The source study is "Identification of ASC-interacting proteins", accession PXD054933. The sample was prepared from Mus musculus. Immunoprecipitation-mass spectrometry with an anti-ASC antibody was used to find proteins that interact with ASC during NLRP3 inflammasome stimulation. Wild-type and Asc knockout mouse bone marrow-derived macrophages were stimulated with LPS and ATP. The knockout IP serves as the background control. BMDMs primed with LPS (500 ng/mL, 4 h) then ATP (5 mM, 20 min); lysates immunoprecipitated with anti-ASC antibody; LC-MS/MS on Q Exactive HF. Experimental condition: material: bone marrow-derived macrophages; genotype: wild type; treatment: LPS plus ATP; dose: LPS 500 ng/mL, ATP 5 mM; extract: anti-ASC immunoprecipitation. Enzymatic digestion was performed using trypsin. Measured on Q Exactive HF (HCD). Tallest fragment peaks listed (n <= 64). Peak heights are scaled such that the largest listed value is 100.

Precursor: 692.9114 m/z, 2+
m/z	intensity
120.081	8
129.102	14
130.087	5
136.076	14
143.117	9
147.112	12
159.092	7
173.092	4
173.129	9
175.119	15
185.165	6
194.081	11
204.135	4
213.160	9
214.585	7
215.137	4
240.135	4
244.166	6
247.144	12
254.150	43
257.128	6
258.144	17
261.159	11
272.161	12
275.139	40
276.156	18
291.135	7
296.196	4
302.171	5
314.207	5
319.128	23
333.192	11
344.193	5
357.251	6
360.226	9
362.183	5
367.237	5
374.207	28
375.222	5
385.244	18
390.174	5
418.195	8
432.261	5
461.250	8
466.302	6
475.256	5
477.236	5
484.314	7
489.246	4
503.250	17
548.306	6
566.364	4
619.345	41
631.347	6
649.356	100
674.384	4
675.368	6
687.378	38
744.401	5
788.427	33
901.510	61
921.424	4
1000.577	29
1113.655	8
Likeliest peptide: ATVLVITPSNTLR (99%)
Modifications: none; Molecular formula: C61H109N17O19; Precursor error: -0.2 ppm; Share of listed intensity explained: 36%; Bonds covered: 7 of 12; Source protein: Sialoadhesin (Siglec1, Q62230); Protein positions: 704-716; Observed mass: 1383.808 Da
Assigned peaks:
b2 173.09
y1 175.12
a3 244.17
b3-H2O 254.15
b3 272.16
TVL-H2O internal 296.20
TVL internal 314.21
y6++ 344.19
a4 357.25
b4-H2O 367.24
b4 385.24
b5-H2O 466.30
b5 484.31
y6 687.38
y7 788.43
y8 901.51
y9 1000.58
y10 1113.66